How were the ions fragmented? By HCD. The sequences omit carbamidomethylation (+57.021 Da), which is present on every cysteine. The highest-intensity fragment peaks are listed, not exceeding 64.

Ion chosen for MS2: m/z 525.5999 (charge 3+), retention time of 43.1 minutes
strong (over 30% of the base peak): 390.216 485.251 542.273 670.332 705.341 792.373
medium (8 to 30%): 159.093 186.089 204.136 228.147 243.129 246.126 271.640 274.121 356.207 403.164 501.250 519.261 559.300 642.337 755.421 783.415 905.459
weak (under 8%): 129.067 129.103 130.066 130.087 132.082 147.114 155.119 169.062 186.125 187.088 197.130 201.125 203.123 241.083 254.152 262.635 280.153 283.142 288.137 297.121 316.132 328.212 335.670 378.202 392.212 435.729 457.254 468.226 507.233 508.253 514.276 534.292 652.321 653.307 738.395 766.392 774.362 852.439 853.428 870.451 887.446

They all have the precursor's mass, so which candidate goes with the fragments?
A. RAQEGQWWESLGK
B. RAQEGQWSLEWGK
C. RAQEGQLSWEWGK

Pick C, RAQEGQLSWEWGK. The b and y ion matches total 11 for A, 13 for B and 19 for C.

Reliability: confident
Peak labels: {"b(6)": 670.33, "y(6)": 792.37, "y(3)": 390.22, "b(5)": 542.27, "y(5)": 705.34, "b(4)": 485.25, "b(3)": 356.21, "y(4)": 519.26, "imm W": 159.09, "a(6)": 642.34, "y(7)": 905.46, "y(2)": 204.14, "y(4)-H2O": 501.25, "b(7)": 783.42, "a(7)": 755.42, "internal SWE": 403.16, "internal SW": 274.12, "internal GQ": 186.09, "b(2)": 228.15, "internal SW-CO": 246.13, "b(4)(2+)": 243.13, "b(5)(2+)": 271.64, "internal WE": 316.13, "a(4)": 457.25, "y(1)-H2O": 129.10, "b(8)": 870.45, "y(1)": 147.11, "b(6)(2+)": 335.67, "b(7)(2+)": 392.21, "b(8)-H2O": 852.44, "b(6)-NH3": 653.31, "b(6)-H2O": 652.32, "b(5)-H2O(2+)": 262.64, "b(8)-NH3": 853.43, "b(4)-NH3": 468.23, "internal LS": 201.13, "y(2)-H2O": 186.13, "y(8)-H2O(2+)": 508.25, "a(5)": 514.28, "y(7)-H2O": 887.45, "y(1)-NH3": 130.09, "y(6)-H2O": 774.36, "internal WE-CO": 288.14, "a(3)": 328.21, "b(7)-NH3": 766.39, "b(8)(2+)": 435.73}